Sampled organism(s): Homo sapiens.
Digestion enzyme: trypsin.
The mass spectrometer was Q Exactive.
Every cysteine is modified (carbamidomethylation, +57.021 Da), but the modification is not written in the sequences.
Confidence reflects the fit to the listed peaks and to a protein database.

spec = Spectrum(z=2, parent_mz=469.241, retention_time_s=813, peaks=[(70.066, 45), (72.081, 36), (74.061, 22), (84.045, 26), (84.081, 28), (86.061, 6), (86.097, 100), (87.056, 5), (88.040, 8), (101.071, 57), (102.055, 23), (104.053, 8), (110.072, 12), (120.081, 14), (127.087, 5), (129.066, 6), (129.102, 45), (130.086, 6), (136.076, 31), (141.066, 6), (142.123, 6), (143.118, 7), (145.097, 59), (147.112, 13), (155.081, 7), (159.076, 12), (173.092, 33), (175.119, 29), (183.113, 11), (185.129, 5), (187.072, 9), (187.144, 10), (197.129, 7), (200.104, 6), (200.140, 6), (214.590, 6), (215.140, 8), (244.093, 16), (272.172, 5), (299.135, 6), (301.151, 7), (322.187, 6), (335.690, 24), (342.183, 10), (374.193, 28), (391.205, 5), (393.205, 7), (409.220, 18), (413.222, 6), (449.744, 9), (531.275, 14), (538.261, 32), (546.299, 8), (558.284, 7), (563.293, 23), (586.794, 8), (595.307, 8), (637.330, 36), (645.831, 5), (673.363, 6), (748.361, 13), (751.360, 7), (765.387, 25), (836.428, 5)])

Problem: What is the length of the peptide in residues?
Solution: It contains 8 residues.

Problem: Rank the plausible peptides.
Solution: TALENFSR (prob. 85%); TALNEFSR (prob. 10%)

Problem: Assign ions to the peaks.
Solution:
  86.097 imm L/I
  145.097 a2+
  173.092 b2+
  175.119 y1+
  374.193 y6-H2O++
  84.045 imm E-H2O
  765.387 y6+
  102.055 imm E
  74.061 a1+
  409.220 y3+
  120.081 imm F
  748.361 y6-NH3+
  155.081 b2-H2O+
  87.056 imm N
  836.428 y7+
  391.205 y3-H2O+

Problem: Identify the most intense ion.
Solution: The peak at m/z 86.097 is the ion imm L/I, which here means the immonium ion of leucine or isoleucine.

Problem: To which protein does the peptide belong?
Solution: Leucine-rich repeat-containing protein 14B (LRRC14B, A6NHZ5), residues 501 to 508.